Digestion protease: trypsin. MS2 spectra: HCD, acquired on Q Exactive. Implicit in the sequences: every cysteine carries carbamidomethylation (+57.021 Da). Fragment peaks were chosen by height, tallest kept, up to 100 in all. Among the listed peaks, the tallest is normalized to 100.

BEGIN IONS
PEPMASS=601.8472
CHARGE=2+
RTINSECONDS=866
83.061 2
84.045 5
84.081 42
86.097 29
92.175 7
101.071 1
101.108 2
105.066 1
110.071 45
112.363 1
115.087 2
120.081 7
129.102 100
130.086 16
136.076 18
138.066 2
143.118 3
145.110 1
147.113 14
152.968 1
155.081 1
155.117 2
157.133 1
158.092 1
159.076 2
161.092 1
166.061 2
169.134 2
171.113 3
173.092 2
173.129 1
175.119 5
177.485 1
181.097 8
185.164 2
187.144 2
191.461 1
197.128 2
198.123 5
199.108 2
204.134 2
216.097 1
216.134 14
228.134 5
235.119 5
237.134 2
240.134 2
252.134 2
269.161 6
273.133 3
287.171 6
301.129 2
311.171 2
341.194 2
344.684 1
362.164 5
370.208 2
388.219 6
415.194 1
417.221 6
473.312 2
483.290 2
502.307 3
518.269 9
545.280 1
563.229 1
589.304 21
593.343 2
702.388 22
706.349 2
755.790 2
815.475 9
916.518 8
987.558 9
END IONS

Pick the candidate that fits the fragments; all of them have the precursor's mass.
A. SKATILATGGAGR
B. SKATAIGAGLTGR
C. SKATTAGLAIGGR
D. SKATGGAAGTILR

SKATILATGGAGR, candidate A.

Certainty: 99%
What each peak is: immonium K-NH3 at 84.08, immonium L/I at 86.10, immonium K at 101.11, y1-NH3 at 158.09, y1 at 175.12, b2-H2O at 198.12, b2-NH3 at 199.11, internal-TGG at 216.10, b2 at 216.13, b3-H2O at 269.16, b3 at 287.17, b4-H2O at 370.21, b4 at 388.22, y5 at 417.22, b5-H2O at 483.29, y6 at 518.27, y7 at 589.30, y8 at 702.39, y9 at 815.48, y10 at 916.52, y11 at 987.56